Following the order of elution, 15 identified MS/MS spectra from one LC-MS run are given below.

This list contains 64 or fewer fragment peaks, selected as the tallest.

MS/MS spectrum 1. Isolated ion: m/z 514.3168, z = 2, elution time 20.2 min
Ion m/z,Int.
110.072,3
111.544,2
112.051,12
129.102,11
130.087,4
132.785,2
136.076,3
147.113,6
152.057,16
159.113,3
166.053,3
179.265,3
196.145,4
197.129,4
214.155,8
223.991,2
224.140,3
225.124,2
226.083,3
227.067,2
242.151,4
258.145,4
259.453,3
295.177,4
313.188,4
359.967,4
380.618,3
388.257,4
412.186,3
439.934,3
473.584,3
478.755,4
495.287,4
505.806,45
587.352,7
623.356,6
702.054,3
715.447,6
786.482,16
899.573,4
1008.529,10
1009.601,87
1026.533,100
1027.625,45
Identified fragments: y1+ = 147.11 | y3+ = 388.26 | y5+ = 587.35 | y6+ = 715.45 | y7+ = 786.48 | y8+ = 899.57 | b2+ = 242.15 | b3+ = 313.19 | y1-H2O+ = 129.10 | y1-NH3+ = 130.09 | y2-NH3+ = 258.15 | b2-H2O+ = 224.14 | b2-NH3+ = 225.12 | b3-H2O+ = 295.18 | b6-NH3+ = 623.36 | a2+ = 214.16 | parent-NH3++ = 505.81 | parent+ = 1027.63
Possible peptides:
1. QLAKAQLQK (99%)
Intensity explained: 39%; Neutral mass: 1026.619 Da; Residues whose order the peaks leave open: A5-Q6, L7-Q8

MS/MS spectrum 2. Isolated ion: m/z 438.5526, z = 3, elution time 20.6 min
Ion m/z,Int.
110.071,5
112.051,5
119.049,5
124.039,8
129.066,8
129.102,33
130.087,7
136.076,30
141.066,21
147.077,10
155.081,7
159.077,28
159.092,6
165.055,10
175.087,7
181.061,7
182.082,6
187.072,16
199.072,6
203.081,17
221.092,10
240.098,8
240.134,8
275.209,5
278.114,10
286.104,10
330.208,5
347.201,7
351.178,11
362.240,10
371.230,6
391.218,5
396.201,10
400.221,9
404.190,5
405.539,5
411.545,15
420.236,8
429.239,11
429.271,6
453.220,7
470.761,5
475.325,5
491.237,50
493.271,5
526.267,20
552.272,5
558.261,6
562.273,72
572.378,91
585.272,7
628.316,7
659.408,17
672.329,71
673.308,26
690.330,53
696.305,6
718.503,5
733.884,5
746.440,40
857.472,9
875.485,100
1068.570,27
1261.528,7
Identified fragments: y1+ = 182.08 | y4+ = 585.27 | b3+ = 371.23 | b7+ = 857.47 | b7++ = 429.24 | b8++ = 493.27 | y5-NH3+ = 696.31 | b2-H2O+ = 240.13 | b7-H2O++ = 420.24 | b9-CH4SO+ = 1068.57 | imm. Y = 136.08
Possible peptides:
1. KEIETQKQM[+15.9949]Y (90%)
Intensity explained: 12%; Neutral mass: 1312.636 Da; Residues whose order the peaks leave open: K1-I3, E4-Q6

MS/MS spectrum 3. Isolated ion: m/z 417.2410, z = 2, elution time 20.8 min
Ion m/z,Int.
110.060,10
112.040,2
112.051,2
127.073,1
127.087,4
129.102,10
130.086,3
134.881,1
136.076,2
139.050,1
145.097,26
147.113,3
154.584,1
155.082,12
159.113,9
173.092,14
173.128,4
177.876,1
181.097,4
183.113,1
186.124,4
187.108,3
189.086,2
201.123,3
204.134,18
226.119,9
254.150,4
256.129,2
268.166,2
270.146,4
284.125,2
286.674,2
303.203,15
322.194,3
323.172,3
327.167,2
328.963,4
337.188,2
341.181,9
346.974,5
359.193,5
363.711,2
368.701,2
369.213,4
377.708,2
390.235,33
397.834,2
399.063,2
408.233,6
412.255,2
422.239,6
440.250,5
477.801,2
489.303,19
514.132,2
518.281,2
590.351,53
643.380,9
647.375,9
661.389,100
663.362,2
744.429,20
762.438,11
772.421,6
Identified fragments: y1+ = 147.11 | y2+ = 204.13 | y3+ = 303.20 | y4+ = 390.24 | y5+ = 489.30 | y6+ = 590.35 | y7+ = 661.39 | y8+ = 762.44 | b2+ = 173.09 | y1-H2O+ = 129.10 | y1-NH3+ = 130.09 | y2-H2O+ = 186.12 | y2-NH3+ = 187.11 | y6-H2O++ = 286.67 | y7-H2O+ = 643.38 | y7-H2O++ = 322.19 | y8-H2O+ = 744.43 | b2-H2O+ = 155.08 | b3-H2O+ = 226.12 | b4-H2O+ = 327.17 | a2+ = 145.10 | parent-H2O++ = 408.23 | int(TV-CO) = 173.13 | int(TV-H2O) = 183.11 | int(TV) = 201.12 | int(ATVS) = 359.19
Possible peptides:
1. ATATVSVGK (99%)
Intensity explained: 75%; Neutral mass: 832.467 Da; Residues whose order the peaks leave open: none

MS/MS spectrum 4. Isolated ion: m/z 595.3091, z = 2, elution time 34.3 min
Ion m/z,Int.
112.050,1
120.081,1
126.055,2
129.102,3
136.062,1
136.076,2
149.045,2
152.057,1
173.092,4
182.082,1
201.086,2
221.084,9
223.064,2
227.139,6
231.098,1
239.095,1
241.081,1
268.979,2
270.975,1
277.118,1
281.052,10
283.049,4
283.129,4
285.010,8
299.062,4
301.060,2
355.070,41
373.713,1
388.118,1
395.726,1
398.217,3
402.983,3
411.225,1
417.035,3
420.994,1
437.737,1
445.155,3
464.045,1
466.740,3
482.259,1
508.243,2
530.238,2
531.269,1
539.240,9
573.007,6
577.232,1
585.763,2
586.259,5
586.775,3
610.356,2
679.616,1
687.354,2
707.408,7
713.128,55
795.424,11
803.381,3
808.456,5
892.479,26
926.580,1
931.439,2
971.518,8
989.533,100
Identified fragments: y1+ = 182.08 | y2+ = 283.13 | y3+ = 411.23 | y7+ = 795.42 | y7++ = 398.22 | y8+ = 892.48 | y9+ = 989.53 | b2+ = 201.09 | y8-H2O++ = 437.74 | y9-H2O+ = 971.52 | a2+ = 173.09 | int(PPSTV) = 482.26 | int(PPSTVK) = 610.36 | imm. Y = 136.08
Possible peptides:
1. AEPPPSTVKTY (99%)
Intensity explained: 42%; Neutral mass: 1188.604 Da; Residues whose order the peaks leave open: A1-E2, P5-V8

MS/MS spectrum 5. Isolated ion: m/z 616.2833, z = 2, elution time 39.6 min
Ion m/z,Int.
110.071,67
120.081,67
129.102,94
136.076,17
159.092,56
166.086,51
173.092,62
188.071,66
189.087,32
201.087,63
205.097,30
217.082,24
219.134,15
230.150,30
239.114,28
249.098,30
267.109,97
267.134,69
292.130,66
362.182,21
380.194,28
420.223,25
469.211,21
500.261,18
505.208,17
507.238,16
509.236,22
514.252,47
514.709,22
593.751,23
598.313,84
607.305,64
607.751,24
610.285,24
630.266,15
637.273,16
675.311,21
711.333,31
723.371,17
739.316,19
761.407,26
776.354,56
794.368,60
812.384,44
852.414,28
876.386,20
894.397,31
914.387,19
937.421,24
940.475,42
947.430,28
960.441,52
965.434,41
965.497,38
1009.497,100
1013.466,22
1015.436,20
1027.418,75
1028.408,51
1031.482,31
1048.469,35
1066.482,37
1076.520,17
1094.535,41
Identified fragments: y1+ = 166.09 | y2+ = 267.13 | y9+ = 960.44 | y10+ = 1031.48 | b2+ = 201.09 | b9+ = 894.40 | b10+ = 965.43 | b11+ = 1066.48 | y10-H2O+ = 1013.47 | y10-H2O++ = 507.24 | b9-H2O+ = 876.39 | b10-H2O+ = 947.43 | b11-H2O+ = 1048.47 | a2+ = 173.09 | imm. H = 110.07 | imm. F = 120.08
Possible peptides:
1. AEAPEHGTTATF (90%)
Intensity explained: 28%; Neutral mass: 1230.552 Da; Residues whose order the peaks leave open: A1-E2, P4-T9
Looks chimeric with: HEIETTTKSW (2+), giving y1+ = 205.10 | b2+ = 267.11 | y2+ = 292.13 | b3+ = 380.19 | y3+ = 420.22 | b4+ = 509.24 | b5+ = 610.29 | b6+ = 711.33 | y6+ = 723.37 | b7+ = 812.38 | y7+ = 852.41 | b8+ = 940.48 | y8+ = 965.50 | y9+ = 1094.54

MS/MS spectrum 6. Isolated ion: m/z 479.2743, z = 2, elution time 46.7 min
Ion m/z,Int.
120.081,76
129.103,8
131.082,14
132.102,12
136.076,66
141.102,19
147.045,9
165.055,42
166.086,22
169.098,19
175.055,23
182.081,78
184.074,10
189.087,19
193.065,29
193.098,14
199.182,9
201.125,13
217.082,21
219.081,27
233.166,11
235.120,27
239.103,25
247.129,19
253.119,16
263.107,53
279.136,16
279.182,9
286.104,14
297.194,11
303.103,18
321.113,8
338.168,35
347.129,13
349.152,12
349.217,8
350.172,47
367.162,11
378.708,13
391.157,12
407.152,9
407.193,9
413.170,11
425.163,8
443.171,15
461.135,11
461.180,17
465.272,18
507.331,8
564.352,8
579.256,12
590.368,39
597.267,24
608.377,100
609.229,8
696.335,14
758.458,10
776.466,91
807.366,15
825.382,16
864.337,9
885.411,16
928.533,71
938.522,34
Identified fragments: y1+ = 182.08 | y2+ = 253.12 | y3+ = 350.17 | b3+ = 297.19 | b5+ = 507.33 | b6+ = 608.38 | b8+ = 776.47 | b3-H2O+ = 279.18 | b6-H2O+ = 590.37 | b8-H2O+ = 758.46 | imm. Y = 136.08
Possible peptides:
1. KPAPLTPAY (99%)
Intensity explained: 32%; Neutral mass: 956.534 Da; Residues whose order the peaks leave open: K1-A3, P4-L5

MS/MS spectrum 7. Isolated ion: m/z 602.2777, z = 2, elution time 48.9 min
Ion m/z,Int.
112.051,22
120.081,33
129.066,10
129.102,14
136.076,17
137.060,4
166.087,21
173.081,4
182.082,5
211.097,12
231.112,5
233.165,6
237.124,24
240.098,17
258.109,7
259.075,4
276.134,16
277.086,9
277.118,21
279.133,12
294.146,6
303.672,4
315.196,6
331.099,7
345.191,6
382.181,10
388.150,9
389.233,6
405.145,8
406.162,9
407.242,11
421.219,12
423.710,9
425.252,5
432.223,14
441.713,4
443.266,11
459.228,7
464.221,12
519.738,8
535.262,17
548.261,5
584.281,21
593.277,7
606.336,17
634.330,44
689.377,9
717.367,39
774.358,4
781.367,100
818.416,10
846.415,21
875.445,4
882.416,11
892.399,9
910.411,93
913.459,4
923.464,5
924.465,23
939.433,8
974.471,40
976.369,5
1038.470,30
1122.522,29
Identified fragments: y1+ = 166.09 | y2+ = 294.15 | y7+ = 939.43 | b3+ = 421.22 | b4+ = 535.26 | b5+ = 634.33 | b6+ = 781.37 | b7+ = 910.41 | b8+ = 1038.47 | b8++ = 519.74 | y2-H2O+ = 276.13 | y2-NH3+ = 277.12 | y3-NH3+ = 406.16 | b6-CH4SO+ = 717.37 | b6-H2O++ = 382.18 | b7-CH4SO+ = 846.42 | b7-H2O+ = 892.40 | b8-CH4SO+ = 974.47 | a2+ = 237.12 | a5+ = 606.34 | a7+ = 882.42 | parent-H2O++ = 593.28 | int(EQ-H2O) = 240.10 | int(EQ) = 258.11 | int(M[+15.9949]E-H2O) = 259.08 | int(M[+15.9949]E) = 277.09 | int(M[+15.9949]EQ) = 405.15 | imm. F = 120.08 | imm. Y = 136.08
Possible peptides:
1. TYRNVM[+15.9949]EQF (99%)
Intensity explained: 67%; Neutral mass: 1202.541 Da; Residues whose order the peaks leave open: T1-Y2

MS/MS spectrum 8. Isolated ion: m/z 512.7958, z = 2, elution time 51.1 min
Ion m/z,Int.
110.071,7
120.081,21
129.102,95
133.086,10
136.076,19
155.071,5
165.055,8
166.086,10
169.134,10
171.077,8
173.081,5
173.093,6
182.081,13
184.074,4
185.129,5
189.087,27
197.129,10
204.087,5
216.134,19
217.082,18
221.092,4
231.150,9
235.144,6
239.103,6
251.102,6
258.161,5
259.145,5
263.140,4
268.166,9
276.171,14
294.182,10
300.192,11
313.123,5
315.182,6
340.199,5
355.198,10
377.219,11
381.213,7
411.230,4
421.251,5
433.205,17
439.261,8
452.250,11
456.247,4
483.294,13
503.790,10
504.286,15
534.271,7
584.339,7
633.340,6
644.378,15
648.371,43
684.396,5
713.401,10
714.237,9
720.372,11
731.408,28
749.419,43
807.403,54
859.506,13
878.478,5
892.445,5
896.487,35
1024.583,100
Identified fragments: y1+ = 166.09 | y2+ = 294.18 | y3+ = 381.21 | y4+ = 452.25 | y6+ = 648.37 | y7+ = 749.42 | y8+ = 896.49 | b2+ = 276.17 | b3+ = 377.22 | b6+ = 644.38 | b7+ = 731.41 | b8+ = 859.51 | y8-H2O+ = 878.48 | b2-H2O+ = 258.16 | b2-NH3+ = 259.15 | b7-H2O+ = 713.40 | b8-H2O++ = 421.25 | parent-H2O++ = 503.79 | parent-NH3++ = 504.29 | parent+ = 1024.58 | int(PVA) = 268.17 | int(PVAS) = 355.20 | int(PVASK) = 483.29 | imm. F = 120.08
Possible peptides:
1. KFTPVASKF (99%)
Intensity explained: 49%; Neutral mass: 1023.577 Da; Residues whose order the peaks leave open: P4-V5

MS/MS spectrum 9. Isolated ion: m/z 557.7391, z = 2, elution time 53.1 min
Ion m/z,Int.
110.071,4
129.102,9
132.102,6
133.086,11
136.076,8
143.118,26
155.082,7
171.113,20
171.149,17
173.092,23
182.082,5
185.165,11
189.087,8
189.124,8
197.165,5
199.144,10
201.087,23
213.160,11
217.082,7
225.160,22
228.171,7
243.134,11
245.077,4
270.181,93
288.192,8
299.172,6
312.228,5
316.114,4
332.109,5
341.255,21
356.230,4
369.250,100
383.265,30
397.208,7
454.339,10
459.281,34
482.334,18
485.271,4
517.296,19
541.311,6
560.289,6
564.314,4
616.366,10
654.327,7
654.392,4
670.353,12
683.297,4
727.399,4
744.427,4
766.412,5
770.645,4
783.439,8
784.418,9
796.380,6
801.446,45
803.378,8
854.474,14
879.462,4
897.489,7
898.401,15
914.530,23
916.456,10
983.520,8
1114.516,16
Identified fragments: y1+ = 182.08 | y3+ = 397.21 | y5+ = 654.33 | y7+ = 898.40 | b2+ = 217.08 | b3+ = 332.11 | a2+ = 189.09 | imm. Y = 136.08
Possible peptides:
1. SEDEAWKSY (90%)
Intensity explained: 7%; Neutral mass: 1113.464 Da; Residues whose order the peaks leave open: S1-E2, A5-W6, K7-S8

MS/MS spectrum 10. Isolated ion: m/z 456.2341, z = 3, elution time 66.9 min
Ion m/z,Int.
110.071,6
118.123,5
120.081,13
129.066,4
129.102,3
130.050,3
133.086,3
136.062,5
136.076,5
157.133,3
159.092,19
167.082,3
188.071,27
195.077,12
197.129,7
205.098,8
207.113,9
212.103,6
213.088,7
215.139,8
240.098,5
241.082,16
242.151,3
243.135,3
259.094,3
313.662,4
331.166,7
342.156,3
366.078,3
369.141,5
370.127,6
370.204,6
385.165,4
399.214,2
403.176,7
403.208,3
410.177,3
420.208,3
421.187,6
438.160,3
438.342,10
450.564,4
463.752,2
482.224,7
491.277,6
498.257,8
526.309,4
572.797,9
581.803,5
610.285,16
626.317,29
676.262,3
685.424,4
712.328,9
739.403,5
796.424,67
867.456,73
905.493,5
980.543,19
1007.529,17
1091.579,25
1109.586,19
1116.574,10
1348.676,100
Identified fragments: y1+ = 205.10 | y2+ = 342.16 | y3+ = 498.26 | y4+ = 626.32 | y4++ = 313.66 | y5+ = 739.40 | y5++ = 370.20 | y6+ = 796.42 | y7+ = 867.46 | y8+ = 980.54 | y9+ = 1109.59 | b10++ = 581.80 | y9-H2O+ = 1091.58 | b2-H2O+ = 240.10 | b2-NH3+ = 241.08 | b3-H2O+ = 369.14 | b3-NH3+ = 370.13 | b4-H2O+ = 482.22 | b6-H2O+ = 610.29 | b9-H2O+ = 1007.53 | b10-H2O++ = 572.80 | int(AG) = 129.07 | int(EL-CO) = 215.14 | int(LQ) = 242.15 | int(EL) = 243.14 | int(EE) = 259.09 | imm. H = 110.07 | imm. W = 159.09
Possible peptides:
1. QEELAGLQRHW (99%)
Intensity explained: 56%; Neutral mass: 1365.680 Da; Residues whose order the peaks leave open: Q1-E2

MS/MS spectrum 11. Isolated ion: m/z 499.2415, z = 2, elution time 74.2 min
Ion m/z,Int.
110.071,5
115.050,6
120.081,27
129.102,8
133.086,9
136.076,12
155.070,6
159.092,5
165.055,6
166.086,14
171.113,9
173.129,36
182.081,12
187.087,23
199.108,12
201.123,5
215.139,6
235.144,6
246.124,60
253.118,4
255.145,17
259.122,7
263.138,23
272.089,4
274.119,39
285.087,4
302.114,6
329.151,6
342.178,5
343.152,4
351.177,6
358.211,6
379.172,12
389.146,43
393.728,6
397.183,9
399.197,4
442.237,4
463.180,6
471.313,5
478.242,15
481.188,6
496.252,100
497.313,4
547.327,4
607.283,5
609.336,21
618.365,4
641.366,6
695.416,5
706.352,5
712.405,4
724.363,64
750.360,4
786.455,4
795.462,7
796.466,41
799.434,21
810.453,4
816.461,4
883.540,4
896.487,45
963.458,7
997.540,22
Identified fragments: y2+ = 255.15 | y3+ = 342.18 | y4+ = 399.20 | y5+ = 496.25 | y6+ = 609.34 | y7+ = 724.36 | b2+ = 274.12 | b3+ = 389.15 | y5-H2O+ = 478.24 | y7-H2O+ = 706.35 | a2+ = 246.12 | int(WD) = 302.11 | int(PGSH) = 379.17 | imm. H = 110.07 | imm. W = 159.09
Possible peptides:
1. SWDLPGSHV (99%)
Intensity explained: 45%; Neutral mass: 996.468 Da; Residues whose order the peaks leave open: S1-W2, H8-V9

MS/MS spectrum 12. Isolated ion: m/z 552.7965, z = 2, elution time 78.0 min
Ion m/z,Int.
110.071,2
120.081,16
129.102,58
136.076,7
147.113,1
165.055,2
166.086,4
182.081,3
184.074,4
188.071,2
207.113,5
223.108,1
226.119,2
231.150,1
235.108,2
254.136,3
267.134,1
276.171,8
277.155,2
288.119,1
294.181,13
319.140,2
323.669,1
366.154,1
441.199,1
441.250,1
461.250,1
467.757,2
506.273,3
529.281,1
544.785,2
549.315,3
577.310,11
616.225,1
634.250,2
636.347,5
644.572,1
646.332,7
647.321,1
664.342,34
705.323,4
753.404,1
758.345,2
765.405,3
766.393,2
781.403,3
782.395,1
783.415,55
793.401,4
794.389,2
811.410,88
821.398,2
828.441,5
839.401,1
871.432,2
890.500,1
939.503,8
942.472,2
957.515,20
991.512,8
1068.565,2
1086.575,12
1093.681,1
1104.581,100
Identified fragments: y1+ = 166.09 | y2+ = 294.18 | y3+ = 441.25 | b4+ = 506.27 | b5+ = 577.31 | b6+ = 664.34 | b7+ = 811.41 | b8+ = 939.50 | y2-H2O+ = 276.17 | y2-NH3+ = 277.16 | b6-H2O+ = 646.33 | b6-NH3+ = 647.32 | b6-H2O++ = 323.67 | b7-H2O+ = 793.40 | b7-NH3+ = 794.39 | b8-H2O++ = 461.25 | a5+ = 549.32 | a6+ = 636.35 | a7+ = 783.42 | parent+ = 1104.58 | imm. F = 120.08 | imm. Y = 136.08
Possible peptides:
1. RYSVASFKF (99%)
Intensity explained: 68%; Neutral mass: 1103.578 Da; Residues whose order the peaks leave open: R1-V4
Looks chimeric with: YAIDNPLHY (2+), giving y1+ = 182.08 | b2+ = 235.11 | y2+ = 319.14 | y4+ = 529.28 | y6+ = 758.35 | y7+ = 871.43 | y8+ = 942.47

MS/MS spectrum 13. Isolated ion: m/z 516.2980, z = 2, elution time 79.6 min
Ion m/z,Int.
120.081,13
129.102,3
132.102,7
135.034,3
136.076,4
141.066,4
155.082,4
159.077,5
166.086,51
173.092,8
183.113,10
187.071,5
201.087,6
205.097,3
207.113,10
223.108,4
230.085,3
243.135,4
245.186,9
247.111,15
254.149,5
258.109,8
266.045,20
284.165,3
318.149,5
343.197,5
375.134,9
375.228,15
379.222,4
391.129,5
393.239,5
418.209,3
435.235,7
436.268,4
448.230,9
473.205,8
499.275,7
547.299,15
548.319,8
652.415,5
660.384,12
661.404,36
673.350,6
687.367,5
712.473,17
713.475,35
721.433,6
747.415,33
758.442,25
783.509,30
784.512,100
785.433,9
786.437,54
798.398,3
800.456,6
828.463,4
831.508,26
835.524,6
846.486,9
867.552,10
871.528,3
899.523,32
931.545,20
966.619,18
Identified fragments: y3+ = 435.24 | y4+ = 548.32 | y5+ = 661.40 | y7+ = 831.51 | b2+ = 201.09 | b3+ = 258.11 | y3-NH3+ = 418.21 | a2+ = 173.09 | imm. Y = 136.08
Possible peptides:
1. AEGILLPRY (90%)
Intensity explained: 13%; Neutral mass: 1030.581 Da; Residues whose order the peaks leave open: A1-E2, P7-Y9
Looks chimeric with: VM[+15.9949]APRTLLL (2+), giving y1+ = 132.10 | y2+ = 245.19 | b2+ = 247.11 | b3+ = 318.15 | y6+ = 712.47 | y7+ = 783.51 | b7+ = 785.43

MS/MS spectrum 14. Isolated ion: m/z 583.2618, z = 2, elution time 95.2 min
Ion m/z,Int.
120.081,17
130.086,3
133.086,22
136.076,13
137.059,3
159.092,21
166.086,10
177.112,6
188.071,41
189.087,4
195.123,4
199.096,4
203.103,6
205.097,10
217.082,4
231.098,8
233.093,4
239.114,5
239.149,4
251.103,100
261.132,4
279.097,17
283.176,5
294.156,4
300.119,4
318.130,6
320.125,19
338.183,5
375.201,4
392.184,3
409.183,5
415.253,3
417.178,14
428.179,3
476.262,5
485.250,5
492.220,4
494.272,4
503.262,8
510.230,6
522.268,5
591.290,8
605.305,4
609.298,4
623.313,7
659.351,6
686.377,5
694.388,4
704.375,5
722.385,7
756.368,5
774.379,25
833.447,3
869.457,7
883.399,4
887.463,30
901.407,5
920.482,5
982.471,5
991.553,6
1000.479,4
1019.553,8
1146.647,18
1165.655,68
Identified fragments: y1+ = 205.10 | y2+ = 320.13 | b2+ = 231.10 | b3+ = 417.18 | a2+ = 203.10 | imm. W = 159.09
Possible peptides:
1. TEWVGATTDW (90%)
Intensity explained: 12%; Neutral mass: 1164.509 Da; Residues whose order the peaks leave open: T1-E2, V4-T8
Looks chimeric with: DYLDGVHTVF (2+), giving y1+ = 166.09 | b2+ = 279.10 | b3+ = 392.18 | y4+ = 503.26 | y6+ = 659.35 | y7+ = 774.38 | y8+ = 887.46 | b8+ = 901.41 | b9+ = 1000.48

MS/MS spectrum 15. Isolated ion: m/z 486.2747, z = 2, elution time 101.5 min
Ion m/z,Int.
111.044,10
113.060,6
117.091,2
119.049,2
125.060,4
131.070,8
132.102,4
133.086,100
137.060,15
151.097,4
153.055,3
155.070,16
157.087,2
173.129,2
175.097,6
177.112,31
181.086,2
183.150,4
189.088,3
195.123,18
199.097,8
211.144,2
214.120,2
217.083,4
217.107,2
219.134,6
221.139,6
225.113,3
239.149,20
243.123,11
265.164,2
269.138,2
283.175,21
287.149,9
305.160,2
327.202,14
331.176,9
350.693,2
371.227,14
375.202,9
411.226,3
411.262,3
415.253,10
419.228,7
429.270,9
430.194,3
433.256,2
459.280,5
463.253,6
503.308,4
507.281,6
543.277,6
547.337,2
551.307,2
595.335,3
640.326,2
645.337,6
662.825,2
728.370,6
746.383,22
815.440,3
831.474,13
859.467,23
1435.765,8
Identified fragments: y1+ = 132.10 | y2+ = 219.13 | y4+ = 429.27 | b2+ = 217.08 | b4+ = 430.19 | b5+ = 543.28 | b6+ = 640.33 | y4-H2O+ = 411.26 | a2+ = 189.09
Possible peptides:
1. SEVNIPLSL (90%)
Intensity explained: 7%; Neutral mass: 970.535 Da; Residues whose order the peaks leave open: S1-E2, V3-N4

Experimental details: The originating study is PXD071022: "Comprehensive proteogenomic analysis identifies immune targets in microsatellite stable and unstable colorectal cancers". Organism of origin: Homo sapiens. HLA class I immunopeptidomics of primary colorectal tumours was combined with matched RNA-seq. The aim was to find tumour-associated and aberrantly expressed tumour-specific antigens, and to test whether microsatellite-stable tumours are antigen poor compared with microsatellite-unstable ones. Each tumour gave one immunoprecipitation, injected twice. Conditions of this sample: material: primary tumor tissue (sigmoid colon); clinical group: colon adenocarcinoma; extract: HLA class I peptides (W6/32 immunoprecipitation). Keep in mind that nobody digested this sample with a protease before measuring it. Spectrometer: Orbitrap Ascend.